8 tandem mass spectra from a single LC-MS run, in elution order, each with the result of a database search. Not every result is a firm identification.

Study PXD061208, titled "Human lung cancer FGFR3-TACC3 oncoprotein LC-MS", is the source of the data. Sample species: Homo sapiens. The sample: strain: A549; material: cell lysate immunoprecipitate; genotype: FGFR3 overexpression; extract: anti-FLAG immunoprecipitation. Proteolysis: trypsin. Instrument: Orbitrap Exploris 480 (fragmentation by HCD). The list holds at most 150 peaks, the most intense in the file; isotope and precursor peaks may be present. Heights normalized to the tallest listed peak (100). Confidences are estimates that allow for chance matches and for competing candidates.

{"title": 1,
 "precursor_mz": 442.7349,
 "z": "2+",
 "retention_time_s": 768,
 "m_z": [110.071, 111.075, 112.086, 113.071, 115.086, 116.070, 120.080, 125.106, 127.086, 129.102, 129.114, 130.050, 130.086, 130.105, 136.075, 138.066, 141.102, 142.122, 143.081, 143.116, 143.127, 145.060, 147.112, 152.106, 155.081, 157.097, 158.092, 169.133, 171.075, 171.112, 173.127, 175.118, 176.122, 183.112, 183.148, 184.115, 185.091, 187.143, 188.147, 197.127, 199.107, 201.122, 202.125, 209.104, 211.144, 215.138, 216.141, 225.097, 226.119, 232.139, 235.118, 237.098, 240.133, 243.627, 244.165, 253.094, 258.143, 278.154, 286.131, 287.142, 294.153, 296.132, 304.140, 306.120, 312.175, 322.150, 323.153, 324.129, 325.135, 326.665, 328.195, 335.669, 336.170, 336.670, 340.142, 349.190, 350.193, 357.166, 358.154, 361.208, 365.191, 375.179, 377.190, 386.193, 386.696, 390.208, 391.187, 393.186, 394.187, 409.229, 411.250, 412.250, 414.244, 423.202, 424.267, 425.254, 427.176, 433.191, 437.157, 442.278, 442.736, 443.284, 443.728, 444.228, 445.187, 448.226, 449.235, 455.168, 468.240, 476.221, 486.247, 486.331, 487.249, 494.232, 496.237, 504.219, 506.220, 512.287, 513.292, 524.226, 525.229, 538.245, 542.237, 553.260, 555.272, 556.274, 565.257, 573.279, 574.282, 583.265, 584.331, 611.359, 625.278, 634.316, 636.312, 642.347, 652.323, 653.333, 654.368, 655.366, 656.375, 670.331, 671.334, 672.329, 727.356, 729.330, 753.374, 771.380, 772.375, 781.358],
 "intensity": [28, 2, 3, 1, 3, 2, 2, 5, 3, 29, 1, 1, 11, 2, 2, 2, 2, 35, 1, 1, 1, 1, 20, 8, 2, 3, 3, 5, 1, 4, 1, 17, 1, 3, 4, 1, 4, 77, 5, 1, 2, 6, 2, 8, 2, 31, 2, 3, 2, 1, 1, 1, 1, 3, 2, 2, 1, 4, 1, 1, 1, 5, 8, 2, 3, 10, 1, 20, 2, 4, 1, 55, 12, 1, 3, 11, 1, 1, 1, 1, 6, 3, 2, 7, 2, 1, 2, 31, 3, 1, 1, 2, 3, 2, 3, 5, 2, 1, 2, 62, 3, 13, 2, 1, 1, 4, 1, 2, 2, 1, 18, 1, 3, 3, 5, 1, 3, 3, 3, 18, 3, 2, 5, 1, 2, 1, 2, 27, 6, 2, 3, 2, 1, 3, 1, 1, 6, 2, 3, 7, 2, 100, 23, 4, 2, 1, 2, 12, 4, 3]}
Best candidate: ITPSHAMK, probability 99%
Elemental formula: C38H65N11O11S
Backbone bonds with an ion: 7 of 7
Precursor neutral mass: 883.455 Da
Peak labels:
  670.331 y6
  187.143 a2
  335.669 y6²⁺
  215.138 b2
  393.186 PSHA internal
  129.102 y1-H2O
  110.071 immonium H
  573.279 y5
  671.334 y6 isotope
  147.112 y1
  486.247 y4
  524.226 PSHAM internal
  336.170 y6²⁺ isotope
  771.380 y7
  349.190 y3
  130.086 y1-NH3
  322.150 PSH internal
  304.140 PSH-H2O internal
  209.104 HA internal
  386.193 y7²⁺
  652.323 y6-H2O
  574.282 y5 isotope
  188.147 a2 isotope
  296.132 SHA internal
  278.154 y2
  326.665 y6-H2O²⁺
  171.112 TP-CO internal
  185.091 PS internal
  487.249 y4 isotope
  394.187 PSHA internal isotope
  225.097 SH internal
  340.142 HAM internal
  525.229 PSHAM internal isotope
  243.627 y4²⁺
  157.097 PS-CO internal
  442.736 precursor²⁺
  468.240 y4-H2O
  377.190 y7-H2O²⁺
  427.176 SHAM internal
  555.272 y5-H2O
  199.107 TP internal
  216.141 b2 isotope
  111.075 immonium H isotope
  753.374 y7-H2O
  386.696 y7²⁺ isotope
  556.274 y5-H2O isotope
  197.127 b2-H2O
  350.193 y3 isotope
  336.670 y6²⁺ 2nd isotope
  323.153 PSH internal isotope
  287.142 y5²⁺

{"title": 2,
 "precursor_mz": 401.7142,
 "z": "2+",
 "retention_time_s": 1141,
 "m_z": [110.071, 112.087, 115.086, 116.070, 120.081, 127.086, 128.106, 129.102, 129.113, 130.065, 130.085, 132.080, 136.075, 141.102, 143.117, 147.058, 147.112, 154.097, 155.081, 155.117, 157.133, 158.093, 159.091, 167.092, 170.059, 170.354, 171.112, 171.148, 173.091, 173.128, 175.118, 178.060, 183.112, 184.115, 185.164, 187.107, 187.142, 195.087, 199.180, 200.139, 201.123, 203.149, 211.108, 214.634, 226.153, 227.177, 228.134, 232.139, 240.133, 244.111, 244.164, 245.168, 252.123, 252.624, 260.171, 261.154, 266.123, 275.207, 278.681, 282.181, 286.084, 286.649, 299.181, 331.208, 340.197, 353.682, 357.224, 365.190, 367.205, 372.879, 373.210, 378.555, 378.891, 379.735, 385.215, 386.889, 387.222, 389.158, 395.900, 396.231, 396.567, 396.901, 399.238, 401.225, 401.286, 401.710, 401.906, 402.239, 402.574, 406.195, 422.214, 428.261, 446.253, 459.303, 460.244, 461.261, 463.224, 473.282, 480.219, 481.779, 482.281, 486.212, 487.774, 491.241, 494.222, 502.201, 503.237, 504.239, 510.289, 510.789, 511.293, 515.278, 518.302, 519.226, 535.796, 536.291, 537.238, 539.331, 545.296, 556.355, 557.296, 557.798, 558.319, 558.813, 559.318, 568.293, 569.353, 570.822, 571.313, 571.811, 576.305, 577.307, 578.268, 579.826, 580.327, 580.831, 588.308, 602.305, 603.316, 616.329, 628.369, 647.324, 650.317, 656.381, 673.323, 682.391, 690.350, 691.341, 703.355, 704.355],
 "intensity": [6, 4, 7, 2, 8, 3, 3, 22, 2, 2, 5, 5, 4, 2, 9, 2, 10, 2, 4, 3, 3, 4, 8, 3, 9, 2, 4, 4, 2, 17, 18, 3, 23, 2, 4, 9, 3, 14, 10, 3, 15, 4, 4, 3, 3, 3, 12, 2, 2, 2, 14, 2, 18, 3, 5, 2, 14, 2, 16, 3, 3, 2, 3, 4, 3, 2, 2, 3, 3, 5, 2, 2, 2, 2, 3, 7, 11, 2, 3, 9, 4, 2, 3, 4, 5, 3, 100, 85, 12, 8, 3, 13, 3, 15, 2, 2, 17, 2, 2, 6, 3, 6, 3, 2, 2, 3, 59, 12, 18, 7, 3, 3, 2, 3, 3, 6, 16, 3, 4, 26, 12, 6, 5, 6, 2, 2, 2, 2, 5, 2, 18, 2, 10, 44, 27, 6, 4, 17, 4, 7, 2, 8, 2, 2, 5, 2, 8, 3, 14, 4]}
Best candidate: VTVPC[+71.0371]GR, probability 90%
Precursor neutral mass: 801.414 Da
Peak labels:
  503.237 y4
  183.112 b2-H2O
  252.123 y4²⁺
  175.118 y1
  602.305 y5
  173.128 a2
  201.123 b2
  703.355 y6
  504.239 y4 isotope
  486.212 y4-NH3
  158.093 y1-NH3
  112.087 immonium R-NH3
  704.355 y6 isotope
  282.181 b3-H2O
  252.624 y4²⁺ isotope
  389.158 y3-NH3
  232.139 y2
  184.115 b2-H2O isotope
  129.113 immonium R

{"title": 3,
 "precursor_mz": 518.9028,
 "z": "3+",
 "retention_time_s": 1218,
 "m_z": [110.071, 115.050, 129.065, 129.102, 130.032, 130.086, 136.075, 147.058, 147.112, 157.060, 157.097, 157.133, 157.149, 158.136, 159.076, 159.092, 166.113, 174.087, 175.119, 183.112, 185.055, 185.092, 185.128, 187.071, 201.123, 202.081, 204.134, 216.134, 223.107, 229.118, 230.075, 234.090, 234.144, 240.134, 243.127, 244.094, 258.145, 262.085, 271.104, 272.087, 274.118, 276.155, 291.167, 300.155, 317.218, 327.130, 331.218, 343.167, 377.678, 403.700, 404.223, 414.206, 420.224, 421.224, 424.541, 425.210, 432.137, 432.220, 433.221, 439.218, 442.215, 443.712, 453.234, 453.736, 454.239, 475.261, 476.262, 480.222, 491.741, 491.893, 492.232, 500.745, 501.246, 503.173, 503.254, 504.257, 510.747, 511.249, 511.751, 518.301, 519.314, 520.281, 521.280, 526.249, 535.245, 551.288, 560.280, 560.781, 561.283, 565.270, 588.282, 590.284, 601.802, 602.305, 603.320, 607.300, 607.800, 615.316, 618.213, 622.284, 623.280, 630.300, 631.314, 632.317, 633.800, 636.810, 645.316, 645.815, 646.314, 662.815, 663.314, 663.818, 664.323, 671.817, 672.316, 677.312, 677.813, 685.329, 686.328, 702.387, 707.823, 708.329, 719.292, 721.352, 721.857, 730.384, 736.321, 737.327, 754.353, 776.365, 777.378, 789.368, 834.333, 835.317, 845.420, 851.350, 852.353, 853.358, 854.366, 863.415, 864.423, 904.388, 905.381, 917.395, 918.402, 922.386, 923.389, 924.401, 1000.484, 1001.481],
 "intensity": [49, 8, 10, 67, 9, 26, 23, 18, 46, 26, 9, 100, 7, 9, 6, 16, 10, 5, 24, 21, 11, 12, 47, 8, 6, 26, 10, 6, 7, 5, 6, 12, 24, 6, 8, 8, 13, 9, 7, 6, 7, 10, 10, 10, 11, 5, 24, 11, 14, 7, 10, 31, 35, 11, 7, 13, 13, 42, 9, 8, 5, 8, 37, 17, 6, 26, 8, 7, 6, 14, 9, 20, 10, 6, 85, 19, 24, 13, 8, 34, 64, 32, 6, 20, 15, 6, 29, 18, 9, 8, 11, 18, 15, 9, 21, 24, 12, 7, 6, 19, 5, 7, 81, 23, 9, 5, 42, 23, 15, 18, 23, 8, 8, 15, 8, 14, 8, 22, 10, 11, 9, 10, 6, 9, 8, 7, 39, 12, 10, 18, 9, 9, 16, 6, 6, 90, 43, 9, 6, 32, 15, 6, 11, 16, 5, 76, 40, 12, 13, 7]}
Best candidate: SNSM[+15.9949]VDVC[+71.0371]SVDRR, probability 90%
Precursor neutral mass: 1553.687 Da
Peak labels:
  645.316 y11-CH4SO²⁺
  453.234 y7²⁺
  560.280 y9²⁺
  202.081 b2
  510.747 y8²⁺
  175.119 y1
  331.218 y2
  645.815 y11-CH4SO²⁺ isotope
  560.781 y9²⁺ isotope
  453.736 y7²⁺ isotope
  646.314 y11-CH4SO²⁺ 2nd isotope
  601.802 y10-CH4SO²⁺
  677.312 y11²⁺
  511.249 y8²⁺ isotope
  185.055 b2-NH3
  166.113 y2²⁺
  789.368 y6-NH3
  602.305 y10-CH4SO²⁺ isotope
  633.800 y10²⁺
  561.283 y9²⁺ 2nd isotope
  511.751 y8²⁺ 2nd isotope
  677.813 y11²⁺ isotope
  271.104 b3-H2O
  615.316 y5-NH3
  403.700 y6²⁺
  272.087 b3-NH3
  454.239 y7²⁺ 2nd isotope
  174.087 a2
Probable co-eluting peptide: LADNSDWSK [z=2] - y1 147.112, b2 185.128, y2 234.144, b3 300.155, y3 420.224, y5 622.284, y6 736.321, y7 851.350, y8 922.386

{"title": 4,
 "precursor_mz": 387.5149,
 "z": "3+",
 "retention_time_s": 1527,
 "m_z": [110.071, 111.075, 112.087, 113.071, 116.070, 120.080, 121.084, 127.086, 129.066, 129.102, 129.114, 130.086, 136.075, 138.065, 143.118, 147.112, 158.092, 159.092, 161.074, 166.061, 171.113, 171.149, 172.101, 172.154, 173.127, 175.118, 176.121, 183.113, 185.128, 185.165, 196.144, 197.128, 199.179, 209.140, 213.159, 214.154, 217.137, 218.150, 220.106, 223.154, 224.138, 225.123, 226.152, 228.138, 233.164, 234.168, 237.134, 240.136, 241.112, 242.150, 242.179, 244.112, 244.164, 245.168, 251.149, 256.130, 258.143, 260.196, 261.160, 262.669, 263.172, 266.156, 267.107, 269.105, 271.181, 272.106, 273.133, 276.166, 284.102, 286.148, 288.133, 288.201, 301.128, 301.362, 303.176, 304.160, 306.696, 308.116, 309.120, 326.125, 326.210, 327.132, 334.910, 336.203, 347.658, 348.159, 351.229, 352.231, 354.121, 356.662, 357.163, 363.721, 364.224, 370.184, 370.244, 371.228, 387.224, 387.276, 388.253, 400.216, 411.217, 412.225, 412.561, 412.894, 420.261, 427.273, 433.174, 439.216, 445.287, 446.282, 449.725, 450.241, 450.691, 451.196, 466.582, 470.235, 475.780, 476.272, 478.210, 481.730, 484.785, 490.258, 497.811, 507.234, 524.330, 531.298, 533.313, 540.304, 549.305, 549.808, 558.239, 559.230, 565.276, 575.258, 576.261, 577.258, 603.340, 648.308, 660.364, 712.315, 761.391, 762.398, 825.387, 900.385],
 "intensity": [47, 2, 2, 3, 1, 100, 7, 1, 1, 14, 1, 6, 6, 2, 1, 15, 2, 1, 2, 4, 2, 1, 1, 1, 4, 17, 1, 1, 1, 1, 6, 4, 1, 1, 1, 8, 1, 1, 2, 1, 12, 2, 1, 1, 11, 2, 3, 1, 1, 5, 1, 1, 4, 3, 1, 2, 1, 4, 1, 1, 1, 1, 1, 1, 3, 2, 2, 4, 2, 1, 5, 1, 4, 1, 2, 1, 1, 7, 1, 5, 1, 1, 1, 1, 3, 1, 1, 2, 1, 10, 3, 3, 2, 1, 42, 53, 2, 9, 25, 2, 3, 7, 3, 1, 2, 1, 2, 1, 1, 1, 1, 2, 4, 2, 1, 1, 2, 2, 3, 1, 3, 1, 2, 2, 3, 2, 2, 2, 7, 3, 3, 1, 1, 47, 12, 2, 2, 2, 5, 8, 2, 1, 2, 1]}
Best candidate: FLGMHPC[+71.0371]ER, probability 90%
Precursor neutral mass: 1159.523 Da
Peak labels:
  120.080 immonium F
  575.258 y4
  110.071 immonium H
  175.118 y1
  576.261 y4 isotope
  233.164 a2
  356.662 y5²⁺
  712.315 y5
  121.084 immonium F isotope
  288.133 y4²⁺
  326.125 GMH internal
  450.691 y7²⁺
  478.210 y3
  347.658 y5-H2O²⁺
  357.163 y5²⁺ isotope
  158.092 y1-NH3
  111.075 immonium H isotope
  272.106 PC[+71.0371] internal
  507.234 y8²⁺
  451.196 y7²⁺ isotope
  234.168 a2 isotope
  112.087 immonium R-NH3
  171.113 LG internal
  286.148 y2-H2O
  143.118 LG-CO internal
  304.160 y2
  261.160 b2
  269.105 MH internal
  176.121 y1 isotope
  241.112 MH-CO internal
  348.159 y5-H2O²⁺ isotope
  900.385 y7
  244.112 PC[+71.0371]-CO internal
  129.114 immonium R

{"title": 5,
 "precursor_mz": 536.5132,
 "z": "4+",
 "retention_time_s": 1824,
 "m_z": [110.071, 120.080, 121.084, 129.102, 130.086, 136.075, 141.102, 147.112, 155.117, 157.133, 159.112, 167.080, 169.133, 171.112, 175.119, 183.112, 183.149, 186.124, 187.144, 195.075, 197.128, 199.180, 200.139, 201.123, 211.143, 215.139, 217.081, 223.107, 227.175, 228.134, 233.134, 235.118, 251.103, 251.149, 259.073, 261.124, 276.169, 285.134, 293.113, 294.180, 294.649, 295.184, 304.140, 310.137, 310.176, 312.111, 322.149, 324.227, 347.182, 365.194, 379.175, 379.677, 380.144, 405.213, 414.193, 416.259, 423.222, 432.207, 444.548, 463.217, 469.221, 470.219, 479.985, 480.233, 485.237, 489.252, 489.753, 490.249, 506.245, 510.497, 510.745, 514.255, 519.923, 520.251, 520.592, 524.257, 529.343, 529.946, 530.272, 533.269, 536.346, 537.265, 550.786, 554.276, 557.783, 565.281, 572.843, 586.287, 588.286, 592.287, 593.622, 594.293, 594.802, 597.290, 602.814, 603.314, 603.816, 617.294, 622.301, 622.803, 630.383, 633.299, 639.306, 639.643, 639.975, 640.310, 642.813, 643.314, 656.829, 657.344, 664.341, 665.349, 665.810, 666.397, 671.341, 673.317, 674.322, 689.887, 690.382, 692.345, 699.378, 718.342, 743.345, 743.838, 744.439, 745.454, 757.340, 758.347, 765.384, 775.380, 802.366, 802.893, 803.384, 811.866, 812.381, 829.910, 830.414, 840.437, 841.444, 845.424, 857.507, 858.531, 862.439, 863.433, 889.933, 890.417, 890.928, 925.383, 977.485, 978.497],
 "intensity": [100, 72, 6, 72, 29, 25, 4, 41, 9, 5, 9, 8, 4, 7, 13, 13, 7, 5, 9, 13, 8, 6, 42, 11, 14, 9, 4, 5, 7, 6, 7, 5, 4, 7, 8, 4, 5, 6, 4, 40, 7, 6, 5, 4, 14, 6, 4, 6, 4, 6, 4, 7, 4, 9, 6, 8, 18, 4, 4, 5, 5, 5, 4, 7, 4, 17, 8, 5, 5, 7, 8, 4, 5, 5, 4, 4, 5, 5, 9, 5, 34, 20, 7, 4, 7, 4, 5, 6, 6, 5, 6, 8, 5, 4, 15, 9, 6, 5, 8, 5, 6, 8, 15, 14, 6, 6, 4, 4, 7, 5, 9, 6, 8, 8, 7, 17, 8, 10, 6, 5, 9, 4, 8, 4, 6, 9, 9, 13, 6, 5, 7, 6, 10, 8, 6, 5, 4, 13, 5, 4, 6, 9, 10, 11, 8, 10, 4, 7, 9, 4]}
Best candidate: NLHC[+71.0371]ALRPLDHESYEFK, probability 90%
Precursor neutral mass: 2142.024 Da
Peak labels:
  110.071 immonium H
  129.102 y1-H2O
  120.080 immonium F
  200.139 a2
  147.112 y1
  294.180 y2
  130.086 y1-NH3
  136.075 immonium Y
  423.222 y3
  673.317 y5
  639.306 y15³⁺
  602.814 b10²⁺
  639.643 y15³⁺ isotope
  211.143 PL internal
  862.439 b7-NH3
  405.213 y3-H2O
  603.314 b10²⁺ isotope
  889.933 y14²⁺
  674.322 y5 isotope
  251.149 LH internal
  183.149 PL-CO internal
  802.366 y6
  671.341 b11²⁺
  593.622 y14³⁺
  586.287 y4
  639.975 y15³⁺ 2nd isotope
  603.816 b10²⁺ 2nd isotope
  121.084 immonium F isotope
  312.111 HC[+71.0371] internal
  365.194 b3
  228.134 b2
  285.134 y4-NH3²⁺
  295.184 y2 isotope
  640.310 y15³⁺ 3rd isotope
  519.923 b13³⁺
  617.294 b15³⁺
  223.107 SY-CO internal
  276.169 y2-H2O
  217.081 ES internal
  251.103 SY internal
  347.182 b3-H2O
  380.144 ESY internal
  293.113 YE internal

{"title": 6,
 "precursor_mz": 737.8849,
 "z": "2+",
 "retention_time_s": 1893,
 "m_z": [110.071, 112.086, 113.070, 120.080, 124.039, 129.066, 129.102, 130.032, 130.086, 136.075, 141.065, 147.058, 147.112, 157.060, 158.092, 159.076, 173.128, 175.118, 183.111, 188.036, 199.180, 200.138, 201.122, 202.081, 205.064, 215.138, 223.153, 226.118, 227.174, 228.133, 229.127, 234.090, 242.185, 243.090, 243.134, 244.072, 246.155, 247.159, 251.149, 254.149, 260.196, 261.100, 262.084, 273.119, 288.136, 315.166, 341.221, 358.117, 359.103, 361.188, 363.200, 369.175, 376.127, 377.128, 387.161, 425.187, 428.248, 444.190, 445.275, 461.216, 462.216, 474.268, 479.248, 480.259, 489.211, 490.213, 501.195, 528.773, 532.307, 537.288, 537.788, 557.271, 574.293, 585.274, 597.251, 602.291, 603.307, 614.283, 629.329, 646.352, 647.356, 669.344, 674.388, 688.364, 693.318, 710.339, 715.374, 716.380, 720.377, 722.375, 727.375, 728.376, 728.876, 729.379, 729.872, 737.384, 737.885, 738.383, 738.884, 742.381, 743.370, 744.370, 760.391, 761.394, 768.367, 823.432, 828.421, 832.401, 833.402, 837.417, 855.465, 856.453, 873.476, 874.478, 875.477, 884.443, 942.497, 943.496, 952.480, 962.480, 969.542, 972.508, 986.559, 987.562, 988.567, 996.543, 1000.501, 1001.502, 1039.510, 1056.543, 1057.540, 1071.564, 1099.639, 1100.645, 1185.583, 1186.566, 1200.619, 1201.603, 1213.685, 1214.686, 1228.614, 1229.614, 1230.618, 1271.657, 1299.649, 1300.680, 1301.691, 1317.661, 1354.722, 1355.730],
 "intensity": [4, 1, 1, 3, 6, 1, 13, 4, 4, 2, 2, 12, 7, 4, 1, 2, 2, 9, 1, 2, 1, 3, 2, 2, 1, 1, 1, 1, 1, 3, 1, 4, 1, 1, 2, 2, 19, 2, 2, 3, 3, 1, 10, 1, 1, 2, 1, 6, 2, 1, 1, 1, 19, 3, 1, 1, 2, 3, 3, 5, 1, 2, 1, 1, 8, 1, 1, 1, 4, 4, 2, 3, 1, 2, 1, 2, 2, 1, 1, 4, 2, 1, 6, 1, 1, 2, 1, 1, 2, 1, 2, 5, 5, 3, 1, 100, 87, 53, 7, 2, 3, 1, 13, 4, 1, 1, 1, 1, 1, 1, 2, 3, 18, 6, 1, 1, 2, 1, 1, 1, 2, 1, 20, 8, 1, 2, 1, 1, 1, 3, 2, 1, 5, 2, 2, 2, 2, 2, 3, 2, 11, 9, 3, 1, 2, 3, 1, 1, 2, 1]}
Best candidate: C[+71.0371]SNILLNNSGQIK, probability 90%
Precursor neutral mass: 1473.755 Da
Peak labels:
  737.885 precursor²⁺
  738.383 precursor²⁺ isotope
  986.559 y9
  376.127 b3
  873.476 y8
  760.391 y7
  129.102 y1-H2O
  147.058 a1
  262.084 b2
  987.562 y9 isotope
  489.211 b4
  738.884 precursor²⁺ 2nd isotope
  147.112 y1
  874.478 y8 isotope
  358.117 b3-H2O
  461.216 a4
  728.876 precursor-H2O²⁺
  1099.639 y10
  234.090 a2
  646.352 y6
  532.307 y5
  130.086 y1-NH3
  761.394 y7 isotope
  1213.685 y11
  200.138 NI-CO internal
  729.379 precursor-H2O²⁺ isotope
  743.370 y7-NH3
  445.275 y4
  377.128 b3 isotope
  856.453 y8-NH3
  260.196 y2
  228.133 NI internal
  244.072 b2-H2O
  1100.645 y10 isotope
  1214.686 y11 isotope
  202.081 SN internal
  315.166 y6-NH3²⁺
  602.291 b5
  742.381 y7-H2O
  855.465 y8-H2O
  359.103 b3-NH3
  428.248 y4-NH3
  647.356 y6 isotope
  988.567 y9 2nd isotope
  242.185 y2-H2O
  462.216 a4 isotope
  490.213 b4 isotope
  199.180 IL-CO internal
  715.374 b6
  875.477 y8 2nd isotope
  273.119 SGQ internal
  227.174 IL internal
  744.370 y7-NH3 isotope
  629.329 y6-NH3
  387.161 NSGQ internal

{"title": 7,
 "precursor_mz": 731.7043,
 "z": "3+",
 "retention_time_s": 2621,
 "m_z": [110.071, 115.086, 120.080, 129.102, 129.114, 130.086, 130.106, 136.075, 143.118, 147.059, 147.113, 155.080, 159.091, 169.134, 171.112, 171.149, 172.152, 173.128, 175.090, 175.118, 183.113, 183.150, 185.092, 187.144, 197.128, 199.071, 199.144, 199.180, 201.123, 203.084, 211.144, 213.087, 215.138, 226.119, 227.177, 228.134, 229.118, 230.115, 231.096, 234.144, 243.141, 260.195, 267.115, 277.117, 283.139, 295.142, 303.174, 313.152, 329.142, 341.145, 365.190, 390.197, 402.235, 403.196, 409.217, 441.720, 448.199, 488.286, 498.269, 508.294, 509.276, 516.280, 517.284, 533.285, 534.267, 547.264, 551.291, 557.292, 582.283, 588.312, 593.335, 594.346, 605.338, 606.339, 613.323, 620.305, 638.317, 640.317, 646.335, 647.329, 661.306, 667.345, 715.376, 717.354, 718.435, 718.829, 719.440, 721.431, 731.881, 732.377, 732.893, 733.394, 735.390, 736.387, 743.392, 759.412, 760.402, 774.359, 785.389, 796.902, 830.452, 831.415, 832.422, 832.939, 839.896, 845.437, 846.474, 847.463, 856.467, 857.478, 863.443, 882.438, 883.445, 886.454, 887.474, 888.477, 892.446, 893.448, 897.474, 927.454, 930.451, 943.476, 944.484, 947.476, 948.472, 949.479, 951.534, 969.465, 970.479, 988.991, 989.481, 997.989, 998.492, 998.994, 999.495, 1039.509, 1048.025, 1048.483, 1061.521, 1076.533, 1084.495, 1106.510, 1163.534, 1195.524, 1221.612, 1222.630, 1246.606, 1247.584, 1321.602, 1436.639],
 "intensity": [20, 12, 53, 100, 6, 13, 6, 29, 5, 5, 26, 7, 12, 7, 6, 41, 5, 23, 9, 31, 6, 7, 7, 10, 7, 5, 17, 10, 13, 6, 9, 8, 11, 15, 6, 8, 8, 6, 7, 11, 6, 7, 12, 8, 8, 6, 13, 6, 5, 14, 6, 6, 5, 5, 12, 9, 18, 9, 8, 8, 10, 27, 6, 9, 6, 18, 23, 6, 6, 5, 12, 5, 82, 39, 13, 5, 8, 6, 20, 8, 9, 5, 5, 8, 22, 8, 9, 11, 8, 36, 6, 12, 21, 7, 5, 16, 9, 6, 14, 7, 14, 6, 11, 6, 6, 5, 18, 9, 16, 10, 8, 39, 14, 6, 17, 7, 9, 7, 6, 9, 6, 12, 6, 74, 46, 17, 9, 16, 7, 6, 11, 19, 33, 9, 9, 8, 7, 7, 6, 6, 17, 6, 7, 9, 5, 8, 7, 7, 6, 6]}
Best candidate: VVSDRWLSC[+71.0371]ETQLPVSFR, probability 90%
Precursor neutral mass: 2192.091 Da
Peak labels:
  605.338 y5
  120.080 immonium F
  171.149 a2
  606.339 y5 isotope
  998.492 y16²⁺ isotope
  175.118 y1
  718.435 y6
  997.989 y16²⁺
  846.474 y7
  199.144 b2
  856.467 b7
  303.174 y5²⁺
  159.091 immonium W
  409.217 y3
  989.481 y16-NH3²⁺
  719.440 y6 isotope
  998.994 y16²⁺ 2nd isotope
  927.454 b16-H2O²⁺
  999.495 y16²⁺ 3rd isotope
  717.354 y12-NH3²⁺
  508.294 y4
  1246.606 b10
  129.114 immonium R
  988.991 y16-H2O²⁺
  743.392 b6
  172.152 a2 isotope
  588.312 y5-NH3

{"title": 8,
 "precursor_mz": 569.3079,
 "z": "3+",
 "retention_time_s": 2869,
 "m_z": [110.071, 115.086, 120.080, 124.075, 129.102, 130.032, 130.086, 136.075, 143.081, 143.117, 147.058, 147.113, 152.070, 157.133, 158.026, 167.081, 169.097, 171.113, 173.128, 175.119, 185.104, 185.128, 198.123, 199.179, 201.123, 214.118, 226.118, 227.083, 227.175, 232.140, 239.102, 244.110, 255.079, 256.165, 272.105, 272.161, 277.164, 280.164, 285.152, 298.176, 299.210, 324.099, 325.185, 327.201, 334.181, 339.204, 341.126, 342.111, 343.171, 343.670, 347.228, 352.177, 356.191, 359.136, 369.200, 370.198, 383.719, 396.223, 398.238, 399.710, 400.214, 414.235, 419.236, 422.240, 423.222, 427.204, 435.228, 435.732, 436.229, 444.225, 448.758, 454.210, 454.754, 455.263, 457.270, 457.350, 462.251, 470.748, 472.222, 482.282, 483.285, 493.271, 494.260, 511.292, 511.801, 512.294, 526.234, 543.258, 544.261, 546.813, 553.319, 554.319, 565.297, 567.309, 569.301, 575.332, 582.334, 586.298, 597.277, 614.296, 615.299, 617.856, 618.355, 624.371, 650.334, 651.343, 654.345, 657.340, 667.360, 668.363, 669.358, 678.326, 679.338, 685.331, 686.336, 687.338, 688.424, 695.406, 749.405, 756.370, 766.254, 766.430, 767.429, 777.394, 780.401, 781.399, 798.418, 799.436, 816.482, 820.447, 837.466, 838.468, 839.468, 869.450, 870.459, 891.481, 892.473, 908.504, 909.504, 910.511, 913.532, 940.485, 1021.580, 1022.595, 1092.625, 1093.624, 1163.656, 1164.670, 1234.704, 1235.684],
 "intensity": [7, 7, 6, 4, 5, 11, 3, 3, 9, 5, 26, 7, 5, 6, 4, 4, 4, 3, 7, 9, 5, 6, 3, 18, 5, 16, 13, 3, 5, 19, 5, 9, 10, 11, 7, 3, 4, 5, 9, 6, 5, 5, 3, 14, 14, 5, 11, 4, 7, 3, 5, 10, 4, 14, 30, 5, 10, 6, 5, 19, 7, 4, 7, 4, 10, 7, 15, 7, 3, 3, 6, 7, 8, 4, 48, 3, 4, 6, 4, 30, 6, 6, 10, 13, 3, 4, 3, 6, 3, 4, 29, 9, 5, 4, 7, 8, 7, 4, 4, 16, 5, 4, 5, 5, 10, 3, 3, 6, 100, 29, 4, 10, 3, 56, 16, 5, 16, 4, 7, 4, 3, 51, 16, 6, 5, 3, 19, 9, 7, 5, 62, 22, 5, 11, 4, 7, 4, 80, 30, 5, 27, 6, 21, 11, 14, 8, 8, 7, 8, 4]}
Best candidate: C[+71.0371]PSIAAAIAAVNALHGR, probability 80%; PC[+71.0371]SIAAAIAAVNALHGR, probability 10%
The peaks leave doubt about the order of one residue pair.
Precursor neutral mass: 1704.902 Da
Peak labels for the leading candidate:
  667.360 y6
  908.504 y9
  837.466 y8
  685.331 b7
  766.430 y7
  369.200 y3
  482.282 y4
  909.504 y9 isotope
  553.319 y5
  668.363 y6 isotope
  147.058 a1
  838.468 y8 isotope
  1021.580 y10
  798.418 b8
  232.140 y2
  614.296 b6
  686.336 b7 isotope
  214.118 VN internal
  767.429 y7 isotope
  334.181 y6²⁺
  1092.625 y11
  327.201 IAAA internal
  359.136 b3
  511.292 y10²⁺
  341.126 b3-H2O
  256.165 IAA internal
  869.450 b9
  650.334 y6-NH3
  352.177 y3-NH3
  383.719 y7²⁺
  554.319 y5 isotope
  175.119 y1
  143.081 AA internal
  285.152 AVN internal
  244.110 a2
  454.754 y9²⁺
  1093.624 y11 isotope
  1163.656 y12
  1234.704 y13
  110.071 immonium H
  454.210 b4-H2O
  749.405 y7-NH3
  173.128 SI-CO internal
  272.105 b2
  419.236 y8²⁺
  891.481 y9-NH3
  115.086 AA-CO internal
  582.334 y12²⁺
  185.128 IA internal
  657.340 a7
  543.258 b5
  483.285 y4 isotope
  157.133 IA-CO internal
  940.485 b10
  298.176 PSI internal
  143.117 AV-CO internal
  398.238 VNAL internal
  618.355 y13²⁺ isotope
  201.123 SI internal
  615.299 b6 isotope
  820.447 y8-NH3
  839.468 y8 2nd isotope
  687.338 b7 2nd isotope
  910.511 y9 2nd isotope
  185.104 y3²⁺
  280.164 PSI-H2O internal
  780.401 b8-H2O
  356.191 AAVN internal
  617.856 y13²⁺
  546.813 y11²⁺
  870.459 b9 isotope
  586.298 a6
  472.222 b4
  277.164 y5²⁺
  544.261 b5 isotope
  444.225 a4
  272.161 SIA internal
  436.229 NALH internal
  781.399 b8-H2O isotope
  171.113 AV internal
  651.343 y6-NH3 isotope